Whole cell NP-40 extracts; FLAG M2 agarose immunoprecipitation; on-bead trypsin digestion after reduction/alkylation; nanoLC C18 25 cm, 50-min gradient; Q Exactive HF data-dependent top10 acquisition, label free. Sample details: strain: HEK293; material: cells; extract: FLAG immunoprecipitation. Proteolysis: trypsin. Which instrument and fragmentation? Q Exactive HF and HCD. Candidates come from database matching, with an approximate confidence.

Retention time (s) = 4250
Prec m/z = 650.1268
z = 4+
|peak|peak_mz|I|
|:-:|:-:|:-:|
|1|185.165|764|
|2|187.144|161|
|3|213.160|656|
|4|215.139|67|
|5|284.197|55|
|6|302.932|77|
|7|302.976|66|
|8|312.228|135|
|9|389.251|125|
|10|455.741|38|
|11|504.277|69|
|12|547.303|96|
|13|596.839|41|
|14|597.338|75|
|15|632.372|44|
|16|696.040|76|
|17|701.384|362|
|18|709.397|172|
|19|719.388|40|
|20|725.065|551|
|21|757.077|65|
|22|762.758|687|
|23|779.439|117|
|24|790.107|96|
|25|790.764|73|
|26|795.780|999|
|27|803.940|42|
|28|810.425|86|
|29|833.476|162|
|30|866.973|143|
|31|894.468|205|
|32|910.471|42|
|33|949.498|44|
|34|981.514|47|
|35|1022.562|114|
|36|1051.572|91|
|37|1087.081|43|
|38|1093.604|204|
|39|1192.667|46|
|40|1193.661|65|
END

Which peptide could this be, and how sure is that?
VLVLAPTRELANQVAKDFKDITR
Confidence: 99%

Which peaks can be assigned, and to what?
  185.165 a2
  187.144 int. IT-CO
  213.160 b2
  215.139 int. IT
  284.197 int. VLA
  312.228 b3
  389.251 y3
  504.277 y4
  547.303 y9²⁺
  596.839 y10²⁺
  597.338 int. PTREL
  632.372 y5
  701.384 y18³⁺
  725.065 y19³⁺
  762.758 y20³⁺
  779.439 y6
  795.780 y21³⁺
  833.476 y22³⁺
  894.468 y7
  1022.562 y8
  1051.572 y18²⁺
  1087.081 y19²⁺
  1093.604 y9
  1192.667 y10
  1193.661 y10 M+1

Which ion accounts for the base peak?
What appears at m/z 795.780 is y21³⁺, namely the last 21 residues (VLAPTRELANQVAKDFKDITR), charge 3+.